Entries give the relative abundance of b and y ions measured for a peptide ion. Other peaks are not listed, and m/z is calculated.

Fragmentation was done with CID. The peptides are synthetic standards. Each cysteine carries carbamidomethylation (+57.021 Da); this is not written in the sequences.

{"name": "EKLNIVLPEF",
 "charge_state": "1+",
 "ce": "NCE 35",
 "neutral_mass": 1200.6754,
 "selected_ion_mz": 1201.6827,
 "ms2": [[371.229,59,"b3"],[392.182,18,"y3"],[485.272,14,"b4"],[505.266,30,"y4"],[598.356,86,"b5"],[604.334,10,"y5"],[697.424,170,"b6"],[717.418,6,"y6"],[810.508,1000,"b7"],[831.461,10,"y7"],[907.561,38,"b8"],[944.545,24,"y8"],[1036.604,248,"b9"],[1072.640,26,"y9"]]}

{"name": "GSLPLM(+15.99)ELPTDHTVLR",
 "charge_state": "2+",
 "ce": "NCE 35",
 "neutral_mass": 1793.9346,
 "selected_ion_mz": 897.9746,
 "ms2": [[288.203,10,"y2"],[355.198,6,"b4"],[387.271,14,"y3"],[468.282,3,"b5"],[488.319,38,"y4"],[526.298,11,"y9^2"],[615.317,6,"b6"],[625.378,110,"y5"],[654.319,20,"b12^2"],[664.337,59,"y11^2"],[740.405,24,"y6"],[744.360,35,"b7"],[754.377,26,"b14^2"],[769.406,1000,"y13^2"],[825.948,145,"y14^2"],[841.453,56,"y7"],[857.444,140,"b8"],[869.464,192,"y15^2"],[938.505,633,"y8"],[954.496,7,"b9"],[1051.589,156,"y9"],[1055.544,5,"b10"],[1170.571,24,"b11"],[1180.632,84,"y10"],[1307.630,22,"b12"],[1327.667,31,"y11"],[1408.678,7,"b13"],[1440.752,8,"y12"],[1507.746,21,"b14"],[1537.804,27,"y13"],[1620.830,28,"b15"],[1650.888,1,"y14"],[1737.920,1,"y15"]]}

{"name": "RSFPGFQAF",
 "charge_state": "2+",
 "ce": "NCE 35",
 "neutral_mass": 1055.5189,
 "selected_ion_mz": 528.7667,
 "ms2": [[166.086,103,"y1"],[237.123,125,"y2"],[244.140,22,"b2"],[273.145,1,"b5^2"],[346.679,57,"b6^2"],[365.182,55,"y3"],[391.209,297,"b3"],[410.709,161,"b7^2"],[446.227,1000,"b8^2"],[488.262,9,"b4"],[512.250,15,"y4"],[545.283,29,"b5"],[569.272,4,"y5"],[666.325,260,"y6"],[692.352,112,"b6"],[813.393,21,"y7"],[820.410,272,"b7"],[891.447,243,"b8"],[900.425,1,"y8"]]}

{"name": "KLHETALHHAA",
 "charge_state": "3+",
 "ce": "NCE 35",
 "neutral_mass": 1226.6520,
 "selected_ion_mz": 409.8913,
 "ms2": [[121.597,54,"b2^2"],[161.092,87,"y2"],[254.648,204,"b4^2"],[274.651,308,"y5^2"],[298.151,184,"y3"],[305.171,262,"b5^2"],[310.169,32,"y6^2"],[340.690,753,"b6^2"],[379.245,188,"b3"],[435.210,366,"y4"],[465.761,567,"b8^2"],[493.744,918,"y9^2"],[508.288,111,"b4"],[534.291,664,"b9^2"],[548.294,196,"y5"],[550.286,1000,"y10^2"],[609.336,106,"b5"],[619.331,181,"y6"],[680.373,57,"b6"],[720.379,310,"y7"],[849.421,30,"y8"],[930.516,44,"b8"]]}

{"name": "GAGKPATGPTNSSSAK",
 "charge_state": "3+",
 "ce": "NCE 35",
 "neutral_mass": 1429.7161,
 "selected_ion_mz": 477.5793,
 "ms2": [[147.113,13,"y1"],[186.087,85,"b3"],[218.150,31,"y2"],[240.127,2,"y5^2"],[241.640,2,"b6^2"],[292.164,44,"b7^2"],[297.148,12,"y6^2"],[305.182,36,"y3"],[314.182,25,"b4"],[320.674,148,"b8^2"],[369.201,43,"b9^2"],[392.214,65,"y4"],[396.198,569,"y8^2"],[411.235,47,"b5"],[419.725,188,"b10^2"],[424.709,343,"y9^2"],[479.246,18,"y5"],[482.272,76,"b6"],[520.262,38,"b12^2"],[559.278,72,"y12^2"],[563.778,7,"b13^2"],[583.320,265,"b7"],[593.289,220,"y6"],[607.294,20,"b14^2"],[623.325,32,"y13^2"],[640.341,489,"b8"],[642.813,1000,"b15^2"],[651.836,937,"y14^2"],[687.355,4,"y15^2"],[694.337,71,"y7"],[737.394,1,"b9"],[791.389,104,"y8"],[838.442,9,"b10"],[848.411,19,"y9"],[952.485,5,"b11"]]}

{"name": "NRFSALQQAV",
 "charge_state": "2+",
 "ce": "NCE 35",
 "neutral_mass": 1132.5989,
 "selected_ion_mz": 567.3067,
 "ms2": [[189.123,26,"y2"],[271.151,29,"b2"],[317.182,58,"y3"],[345.190,11,"b6^2"],[409.219,30,"b7^2"],[418.220,21,"b3"],[445.241,107,"y4"],[473.249,158,"b8^2"],[505.252,38,"b4"],[508.767,1000,"b9^2"],[510.285,42,"y9^2"],[558.325,583,"y5"],[576.289,50,"b5"],[629.362,22,"y6"],[689.373,167,"b6"],[716.394,7,"y7"],[817.432,130,"b7"],[863.462,32,"y8"],[945.490,86,"b8"],[1016.527,14,"b9"],[1019.563,4,"y9"]]}

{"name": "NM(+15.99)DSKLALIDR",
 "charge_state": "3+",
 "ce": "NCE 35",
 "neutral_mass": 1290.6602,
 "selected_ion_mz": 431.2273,
 "ms2": [[175.119,50,"y1"],[202.119,45,"y3^2"],[258.661,148,"y4^2"],[262.086,150,"b2"],[290.146,182,"y2"],[294.179,42,"y5^2"],[296.623,13,"b5^2"],[350.721,69,"y6^2"],[353.165,56,"b6^2"],[377.113,58,"b3"],[388.684,227,"b7^2"],[403.230,707,"y3"],[414.769,186,"y7^2"],[445.226,150,"b8^2"],[458.285,270,"y8^2"],[464.145,47,"b4"],[501.768,43,"b9^2"],[515.798,781,"y9^2"],[516.314,1000,"y4"],[559.282,30,"b10^2"],[587.351,173,"y5"],[589.316,144,"y10^2"],[592.240,74,"b5"],[700.435,65,"y6"],[705.324,49,"b6"],[776.361,89,"b7"],[889.445,32,"b8"],[1030.589,1,"y9"]]}

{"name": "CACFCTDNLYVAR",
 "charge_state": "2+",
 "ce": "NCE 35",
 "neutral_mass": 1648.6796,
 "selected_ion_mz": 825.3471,
 "ms2": [[232.075,18,"b2"],[246.156,130,"y2"],[345.224,441,"y3"],[368.211,40,"y6^2"],[392.106,467,"b3"],[476.248,40,"y8^2"],[508.288,906,"y4"],[539.174,243,"b4"],[556.264,92,"y9^2"],[621.372,190,"y5"],[699.205,161,"b5"],[709.813,766,"y11^2"],[735.415,300,"y6"],[745.332,73,"y12^2"],[800.252,102,"b6"],[850.442,393,"y7"],[915.279,147,"b7"],[951.489,691,"y8"],[1029.322,49,"b8"],[1111.520,1000,"y9"],[1142.406,263,"b9"],[1258.589,680,"y10"],[1305.470,226,"b10"],[1404.538,198,"b11"],[1418.619,287,"y11"],[1475.575,138,"b12"],[1489.656,10,"y12"]]}

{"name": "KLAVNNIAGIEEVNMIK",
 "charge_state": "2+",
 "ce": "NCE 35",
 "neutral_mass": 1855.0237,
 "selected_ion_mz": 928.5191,
 "ms2": [[260.197,3,"y2"],[313.223,17,"b3"],[391.237,22,"y3"],[412.292,75,"b4"],[441.264,21,"b9^2"],[488.263,39,"y8^2"],[505.280,115,"y4"],[526.335,39,"b5"],[552.292,26,"y10^2"],[562.327,21,"b11^2"],[604.349,138,"y5"],[608.834,32,"y11^2"],[626.848,47,"b12^2"],[640.378,58,"b6"],[676.383,56,"b13^2"],[722.877,16,"y13^2"],[733.391,266,"y6"],[733.404,266,"b14^2"],[753.462,291,"b7"],[772.411,9,"y14^2"],[798.924,363,"b15^2"],[824.499,190,"b8"],[855.466,131,"b16^2"],[862.434,428,"y7"],[864.472,259,"y16^2"],[881.520,114,"b9"],[975.518,103,"y8"],[994.604,279,"b10"],[1032.539,561,"y9"],[1103.577,1000,"y10"],[1123.647,134,"b11"],[1216.661,230,"y11"],[1252.690,202,"b12"],[1330.703,209,"y12"],[1351.758,152,"b13"],[1444.746,355,"y13"],[1465.801,70,"b14"],[1543.815,145,"y14"],[1596.841,122,"b15"],[1614.852,131,"y15"],[1709.925,108,"b16"],[1727.936,42,"y16"]]}

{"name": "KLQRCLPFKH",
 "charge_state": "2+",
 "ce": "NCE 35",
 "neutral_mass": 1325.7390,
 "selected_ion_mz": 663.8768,
 "ms2": [[242.186,8,"b2"],[284.172,18,"y2"],[321.192,1,"y5^2"],[370.245,6,"b3"],[400.234,7,"b6^2"],[401.207,3,"y6^2"],[431.240,10,"y3"],[448.760,15,"b7^2"],[479.258,8,"y7^2"],[522.295,99,"b8^2"],[526.346,27,"b4"],[528.293,94,"y4"],[543.287,25,"y8^2"],[586.342,1000,"b9^2"],[599.829,56,"y9^2"],[641.377,67,"y5"],[686.377,13,"b5"],[799.461,267,"b6"],[801.408,24,"y6"],[896.513,19,"b7"],[957.509,15,"y7"],[1043.582,140,"b8"],[1085.567,14,"y8"],[1171.677,570,"b9"],[1198.651,11,"y9"]]}

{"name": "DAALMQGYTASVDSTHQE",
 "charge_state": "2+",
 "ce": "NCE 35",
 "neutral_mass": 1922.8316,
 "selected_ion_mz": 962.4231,
 "ms2": [[276.119,1,"y2"],[371.193,5,"b4"],[413.178,5,"y3"],[487.215,1,"y9^2"],[502.233,6,"b5"],[514.226,2,"y4"],[601.258,11,"y5"],[619.270,2,"y11^2"],[630.292,5,"b6"],[687.313,5,"b7"],[711.810,3,"y13^2"],[716.285,36,"y6"],[777.330,7,"y14^2"],[815.353,33,"y7"],[824.867,8,"b16^2"],[833.872,14,"y15^2"],[850.376,14,"b8"],[869.391,9,"y16^2"],[888.896,109,"b17^2"],[902.385,39,"y8"],[904.910,1000,"y17^2"],[951.424,6,"b9"],[973.422,16,"y9"],[1022.461,22,"b10"],[1074.470,33,"y10"],[1109.493,8,"b11"],[1208.562,5,"b12"],[1237.533,11,"y11"],[1294.555,31,"y12"],[1323.589,6,"b13"],[1410.621,1,"b14"],[1422.613,12,"y13"],[1511.668,1,"b15"],[1553.654,8,"y14"],[1648.727,4,"b16"],[1666.738,1,"y15"],[1776.786,1,"b17"]]}

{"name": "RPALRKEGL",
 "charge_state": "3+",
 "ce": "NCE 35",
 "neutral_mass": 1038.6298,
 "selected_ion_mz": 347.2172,
 "ms2": [[132.102,117,"y1"],[163.103,1,"b3^2"],[189.123,115,"y2"],[219.645,3,"b4^2"],[254.161,119,"b2"],[297.695,163,"b5^2"],[301.685,28,"y5^2"],[318.166,8,"y3"],[325.198,153,"b3"],[358.227,17,"y6^2"],[361.743,410,"b6^2"],[393.745,25,"y7^2"],[426.264,374,"b7^2"],[438.282,45,"b4"],[442.272,602,"y8^2"],[446.261,195,"y4"],[454.775,1000,"b8^2"],[594.383,12,"b5"],[602.362,19,"y5"],[715.446,10,"y6"],[786.483,13,"y7"],[883.536,6,"y8"]]}

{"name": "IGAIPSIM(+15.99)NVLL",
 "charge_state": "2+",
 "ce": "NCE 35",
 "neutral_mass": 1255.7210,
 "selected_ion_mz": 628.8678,
 "ms2": [[242.150,129,"b3"],[245.186,89,"y2"],[344.254,4,"y3"],[355.234,355,"b4"],[452.287,17,"b5"],[458.297,24,"y4"],[539.319,19,"b6"],[605.333,126,"y5"],[652.403,95,"b7"],[718.417,11,"y6"],[799.438,36,"b8"],[805.449,14,"y7"],[902.502,1000,"y8"],[913.481,12,"b9"],[1012.550,368,"b10"],[1015.586,25,"y9"],[1086.623,1,"y10"],[1125.634,77,"b11"],[1143.644,2,"y11"]]}

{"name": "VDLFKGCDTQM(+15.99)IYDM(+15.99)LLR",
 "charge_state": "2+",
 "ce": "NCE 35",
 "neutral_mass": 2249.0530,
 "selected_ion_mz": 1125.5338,
 "ms2": [[328.187,17,"b3"],[401.287,17,"y3"],[475.255,67,"b4"],[548.323,235,"y4"],[603.350,47,"b5"],[656.289,7,"b11^2"],[658.323,3,"y10^2"],[660.372,51,"b6"],[663.349,90,"y5"],[712.831,8,"b12^2"],[715.836,11,"y11^2"],[794.363,4,"b13^2"],[795.852,20,"y12^2"],[820.402,66,"b7"],[824.362,31,"y13^2"],[826.413,203,"y6"],[888.410,203,"y14^2"],[935.429,410,"b8"],[939.497,131,"y7"],[961.944,184,"y15^2"],[981.936,26,"b16^2"],[1018.486,1000,"y16^2"],[1036.477,115,"b9"],[1038.478,21,"b17^2"],[1076.000,140,"y17^2"],[1086.532,185,"y8"],[1164.535,104,"b10"],[1214.591,65,"y9"],[1311.571,56,"b11"],[1315.638,416,"y10"],[1424.655,110,"b12"],[1430.665,125,"y11"],[1587.718,79,"b13"],[1590.696,77,"y12"],[1647.718,571,"y13"],[1702.745,366,"b14"],[1775.812,60,"y14"],[1849.781,22,"b15"],[1922.881,15,"y15"]]}